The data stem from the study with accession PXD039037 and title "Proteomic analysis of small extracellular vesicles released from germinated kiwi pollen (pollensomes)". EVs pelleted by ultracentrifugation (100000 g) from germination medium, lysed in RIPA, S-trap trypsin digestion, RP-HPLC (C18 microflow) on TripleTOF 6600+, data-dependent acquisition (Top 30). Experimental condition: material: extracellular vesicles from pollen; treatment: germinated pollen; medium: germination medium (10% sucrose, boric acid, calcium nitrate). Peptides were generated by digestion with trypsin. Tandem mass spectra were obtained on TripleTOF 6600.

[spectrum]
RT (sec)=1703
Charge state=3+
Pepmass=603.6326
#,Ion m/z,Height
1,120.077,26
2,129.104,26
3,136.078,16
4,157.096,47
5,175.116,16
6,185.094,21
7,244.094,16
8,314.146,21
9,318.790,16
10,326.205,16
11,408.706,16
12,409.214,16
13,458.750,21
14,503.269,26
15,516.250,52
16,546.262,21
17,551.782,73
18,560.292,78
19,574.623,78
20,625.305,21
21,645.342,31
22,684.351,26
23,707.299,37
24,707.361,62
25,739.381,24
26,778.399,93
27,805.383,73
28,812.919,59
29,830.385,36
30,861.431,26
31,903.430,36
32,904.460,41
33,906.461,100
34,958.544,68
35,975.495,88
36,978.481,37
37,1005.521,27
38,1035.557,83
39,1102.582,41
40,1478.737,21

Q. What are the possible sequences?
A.
* SPEQQHPVQAFGWAAR, 0.99

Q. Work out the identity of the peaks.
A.
y8: 906.461
y7: 778.399
y5: 560.292
y15+++: 574.623
y10++: 551.782
y6: 707.361
b9++: 516.250
a2: 157.096
y10: 1102.582
b6: 707.299
b8: 903.430
y9: 1005.521
y4: 503.269
y12++: 684.351
y15++: 861.431
b2: 185.094
b11++: 625.305
y13-NH3: 1478.737
y1: 175.116